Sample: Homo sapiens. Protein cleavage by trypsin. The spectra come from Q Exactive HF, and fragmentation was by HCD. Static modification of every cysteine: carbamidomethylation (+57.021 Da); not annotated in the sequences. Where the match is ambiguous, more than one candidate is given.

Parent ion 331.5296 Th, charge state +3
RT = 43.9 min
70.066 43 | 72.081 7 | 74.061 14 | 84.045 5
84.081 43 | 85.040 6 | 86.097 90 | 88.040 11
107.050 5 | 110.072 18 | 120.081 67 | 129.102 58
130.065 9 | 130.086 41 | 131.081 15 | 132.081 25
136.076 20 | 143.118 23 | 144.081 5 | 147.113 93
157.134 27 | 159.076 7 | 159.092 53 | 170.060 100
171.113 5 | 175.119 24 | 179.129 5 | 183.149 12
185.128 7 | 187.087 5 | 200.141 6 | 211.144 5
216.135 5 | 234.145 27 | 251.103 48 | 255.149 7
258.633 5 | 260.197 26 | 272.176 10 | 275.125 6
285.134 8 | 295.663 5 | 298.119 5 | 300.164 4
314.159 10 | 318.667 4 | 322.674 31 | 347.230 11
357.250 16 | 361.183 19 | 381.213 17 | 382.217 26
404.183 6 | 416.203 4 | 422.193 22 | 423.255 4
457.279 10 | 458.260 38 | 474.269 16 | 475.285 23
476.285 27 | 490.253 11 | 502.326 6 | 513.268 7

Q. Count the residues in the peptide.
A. 8 residues in total.

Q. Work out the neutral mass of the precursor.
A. First m/z − 1.00728, then × 3: 991.567 Da.

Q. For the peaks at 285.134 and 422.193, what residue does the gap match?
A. The peaks are 137.059 apart, matching histidine (H) with residue mass 137.059.

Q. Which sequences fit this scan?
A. FHHLTPLK (99%)

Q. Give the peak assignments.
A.
ion	m/z
y1	147.113
y1 2+	74.061
y2	260.197
y3	357.250
y3 2+	179.129
y7 2+	423.255
b2	285.134
b3	422.193
b5 2+	318.667
y1-H2O	129.102
y1-NH3	130.086
b3-H2O	404.183
imm(P)	70.066
imm(K-NH3)	84.081
imm(L/I)	86.097
imm(H)	110.072
imm(F)	120.081

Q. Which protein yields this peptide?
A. YEATS domain-containing protein 2 (YEATS2, Q9ULM3), residues 1215 to 1222.

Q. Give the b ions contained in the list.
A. b2, b3 and b5.

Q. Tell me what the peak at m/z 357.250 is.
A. That's y3 at m/z 357.250, in other words the last 3 residues (PLK), charge 1+.